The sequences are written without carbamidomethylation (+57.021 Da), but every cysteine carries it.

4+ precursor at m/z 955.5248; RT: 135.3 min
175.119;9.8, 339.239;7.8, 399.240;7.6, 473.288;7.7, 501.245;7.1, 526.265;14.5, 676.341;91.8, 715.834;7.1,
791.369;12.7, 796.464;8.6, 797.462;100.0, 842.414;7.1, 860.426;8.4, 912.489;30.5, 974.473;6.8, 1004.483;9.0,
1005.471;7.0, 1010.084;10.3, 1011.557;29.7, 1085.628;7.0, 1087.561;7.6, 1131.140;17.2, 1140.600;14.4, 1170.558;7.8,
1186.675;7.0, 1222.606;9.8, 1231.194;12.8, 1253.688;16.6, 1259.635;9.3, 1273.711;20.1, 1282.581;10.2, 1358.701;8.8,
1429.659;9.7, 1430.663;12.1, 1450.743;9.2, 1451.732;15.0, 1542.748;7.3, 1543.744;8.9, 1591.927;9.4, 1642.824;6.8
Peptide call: GSLGGFGGAGVGGITAVTVNQSLLNPLKLEVDPNIQAVR [90%]
Calculated monoisotopic mass: 3818.0690 Da
Organism: Rattus norvegicus
Observed mass: 3818.070 Da
Identified fragments:
y_7 797.462
y_8 912.489
y_9 1011.557
y_20 2+ 1131.140
y_11 1253.688
y_10 1140.600
y_22 2+ 1231.194
y_18 2+ 1010.084
y_1 175.119
y_14 1591.927
b_16 1259.635
b_17 1358.701
y_14 2+ 796.464
b_11 860.426
internal PLK 339.239
y_4 473.288
y_7 2+ 399.240
b_14 1087.561
b_6-H2O 501.245
b_11-H2O 842.414
b_13 974.473

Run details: Origin (species): Rattus norvegicus. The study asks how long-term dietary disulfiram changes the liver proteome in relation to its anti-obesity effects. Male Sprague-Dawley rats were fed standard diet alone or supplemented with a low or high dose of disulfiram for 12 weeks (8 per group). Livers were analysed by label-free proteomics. Sample conditions: strain: Sprague-Dawley; material: liver; treatment: disulfiram; dose: 100 mg/kg body weight; medium: standard diet; time: 12 weeks. Proteolysis: trypsin. Instrument used: Q Exactive. Fragmentation used: HCD.